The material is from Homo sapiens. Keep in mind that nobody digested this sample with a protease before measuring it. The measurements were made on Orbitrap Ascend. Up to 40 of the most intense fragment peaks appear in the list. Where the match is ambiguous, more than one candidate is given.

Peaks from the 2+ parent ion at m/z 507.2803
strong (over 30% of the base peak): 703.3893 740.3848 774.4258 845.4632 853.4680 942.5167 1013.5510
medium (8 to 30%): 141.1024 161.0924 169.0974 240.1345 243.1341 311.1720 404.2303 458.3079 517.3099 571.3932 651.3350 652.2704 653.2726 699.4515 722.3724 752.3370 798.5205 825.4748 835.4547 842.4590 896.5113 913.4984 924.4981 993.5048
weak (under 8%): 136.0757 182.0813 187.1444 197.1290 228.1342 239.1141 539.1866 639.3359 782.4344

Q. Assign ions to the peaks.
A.
| m/z | ion |
|---|---|
| 141.1024 | a2 |
| 161.0924 | y2 |
| 169.0974 | b2 |
| 240.1345 | b3 |
| 311.1720 | b4 |
| 404.2303 | y4 |
| 517.3099 | y5 |
| 703.3893 | y6 |
| 774.4258 | y7 |
| 825.4748 | a8 |
| 835.4547 | b8-H2O |
| 845.4632 | y8 |
| 853.4680 | b8 |
| 896.5113 | a9 |
| 924.4981 | b9 |
| 942.5167 | y9 |
| 1013.5510 | precursor |

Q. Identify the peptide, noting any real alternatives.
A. APAAWLRSAA
Estimated confidence: secure, 99%
Apparently also in the isolation window: DTVQLVIAR (2+, m/z 507.80): y4 458.3079, y5 571.3932, y6 699.4515, y7 798.5205